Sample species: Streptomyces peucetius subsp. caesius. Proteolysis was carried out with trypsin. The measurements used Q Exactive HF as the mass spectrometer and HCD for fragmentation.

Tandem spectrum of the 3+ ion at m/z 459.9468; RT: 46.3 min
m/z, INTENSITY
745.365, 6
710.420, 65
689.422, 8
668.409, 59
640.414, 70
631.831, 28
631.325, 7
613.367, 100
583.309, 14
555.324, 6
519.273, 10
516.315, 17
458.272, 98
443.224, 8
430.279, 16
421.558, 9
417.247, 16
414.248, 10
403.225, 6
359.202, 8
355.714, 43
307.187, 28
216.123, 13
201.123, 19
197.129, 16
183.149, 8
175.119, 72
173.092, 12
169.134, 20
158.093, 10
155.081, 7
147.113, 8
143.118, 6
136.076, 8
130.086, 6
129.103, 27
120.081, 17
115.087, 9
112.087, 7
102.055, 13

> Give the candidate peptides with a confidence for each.
1. RTTVPLPPVLER, probability 0.99

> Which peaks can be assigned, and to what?
imm. E (102.055), imm. R-17 (112.087), y1-17 (158.093), internal-VP-28 (169.134), y1 (175.119), internal-VP (197.129), internal-TV (201.123), y5^2 (307.187), y6^2 (355.714), b3 (359.202), y3 (417.247), a4 (430.279), b4 (458.272), y4 (516.315), b5 (555.324), y5 (613.367), a6 (640.414), b6 (668.409), y6 (710.420)

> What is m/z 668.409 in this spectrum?
That's b6 at m/z 668.409, in other words the first 6 residues (RTTVPL), charge 1+.

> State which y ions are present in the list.
y1, y3, y4, y5 and y6.